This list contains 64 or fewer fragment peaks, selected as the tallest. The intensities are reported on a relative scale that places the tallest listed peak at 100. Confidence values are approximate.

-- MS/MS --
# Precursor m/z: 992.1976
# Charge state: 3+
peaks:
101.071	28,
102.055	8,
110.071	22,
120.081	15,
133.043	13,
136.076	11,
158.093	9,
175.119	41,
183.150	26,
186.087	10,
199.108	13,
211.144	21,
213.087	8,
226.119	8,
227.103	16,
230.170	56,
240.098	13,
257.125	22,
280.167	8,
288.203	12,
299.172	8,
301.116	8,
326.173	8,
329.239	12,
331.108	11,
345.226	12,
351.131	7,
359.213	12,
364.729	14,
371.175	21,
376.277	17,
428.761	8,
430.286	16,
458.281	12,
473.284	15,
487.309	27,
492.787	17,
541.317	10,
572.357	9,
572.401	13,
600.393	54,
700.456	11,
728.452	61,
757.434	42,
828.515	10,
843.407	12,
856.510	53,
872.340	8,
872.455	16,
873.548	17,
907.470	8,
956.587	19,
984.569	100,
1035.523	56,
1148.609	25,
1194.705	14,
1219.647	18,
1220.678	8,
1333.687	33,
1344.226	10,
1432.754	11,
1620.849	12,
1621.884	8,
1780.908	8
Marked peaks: imm(Q) (101.071); imm(C(cam)) (133.043); imm(Y) (136.076); y1-NH3+ (158.093); y1+ (175.119); int PL-CO (183.150); int NA (186.087); int PL (211.144); int QP (226.119); intact tag (230.170); int QQ (257.125); y2+ (288.203); int GLQ (299.172); int DNA (301.116); b1+ (329.239); y3+ (345.226); int PLC[Carbamidomethyl] (371.175); b2+ (430.286); y4+ (473.284); b3+ (487.309); y5+ (572.357); a4+ (572.401); b4+ (600.393); a5+ (700.456); b5+ (728.452); y7+ (757.434); a6+ (828.515); b6+ (856.510); y8+ (872.455); b7+ (984.569); y9+ (1035.523); y10+ (1148.609); b9+ (1194.705); y11+ (1219.647); y12+ (1333.687); y13+ (1432.754); y15+ (1620.849)
Interpretation: [TMT6plex]-VTGLQQQPLC[Carbamidomethyl]TSVNAIYDNAVQGLR - 0.99
PTMs: a TMT 6/10/11-plex tag on the N-terminus and carbamidomethylation on C10
Theoretical neutral mass: 2973.5545 Da
Precursor error: +5.5 ppm
Share of listed intensity explained: 74%
Bond coverage: 21 of 24
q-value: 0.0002
From protein: Leucine-rich repeat-containing protein 59 (Lrrc59, Q5RJR8)
Position in protein: 268-292
Protein's organism: Rattus norvegicus
Order not shown by the fragments: P8-L9, T11-S12, N19-A20

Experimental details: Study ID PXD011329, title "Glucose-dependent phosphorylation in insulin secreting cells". The sample was obtained from Rattus norvegicus. Sample details: strain: INS-1E; material: cell lysate; medium: Krebs-Ringer bicarbonate HEPES buffer; extract: TiO2 phosphopeptide-enriched; multiplexed conditions: high glucose 16.7 mM and low glucose 2.5 mM at 5, 30 and 60 min. Proteins were digested with trypsin. Which instrument? LTQ Orbitrap Elite.